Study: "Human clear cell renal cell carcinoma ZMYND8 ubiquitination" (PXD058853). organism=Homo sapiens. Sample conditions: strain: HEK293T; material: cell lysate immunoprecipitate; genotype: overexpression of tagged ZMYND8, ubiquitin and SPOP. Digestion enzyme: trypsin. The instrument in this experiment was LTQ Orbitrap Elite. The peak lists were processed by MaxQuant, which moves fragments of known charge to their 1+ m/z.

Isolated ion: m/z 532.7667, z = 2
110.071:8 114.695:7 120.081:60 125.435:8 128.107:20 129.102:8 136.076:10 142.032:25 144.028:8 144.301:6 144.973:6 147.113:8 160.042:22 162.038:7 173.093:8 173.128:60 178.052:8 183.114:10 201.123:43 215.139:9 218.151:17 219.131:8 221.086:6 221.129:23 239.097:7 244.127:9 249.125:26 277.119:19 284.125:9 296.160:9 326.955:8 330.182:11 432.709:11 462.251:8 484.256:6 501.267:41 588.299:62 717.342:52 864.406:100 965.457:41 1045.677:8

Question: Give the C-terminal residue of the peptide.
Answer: Residue: lysine (K).

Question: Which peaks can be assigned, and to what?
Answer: {"y1 +K": 147.113, "y2 +A": 218.151, "y5 +PAD": 501.267, "y6 +S": 588.299, "y7 +E": 717.342, "y8 +F": 864.406, "y8++": 432.709, "y9 +T": 965.457, "b2 +VT": 201.123, "y1-H2O": 129.102, "b2-H2O": 183.114, "b3-H2O": 330.182, "a2": 173.128, "int. TF-CO": 221.129, "int. TF": 249.125, "int. FE": 277.119, "int. PAD": 284.125, "imm F": 120.081}

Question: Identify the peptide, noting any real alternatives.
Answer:
1) VTFESPADAK - confident, 99%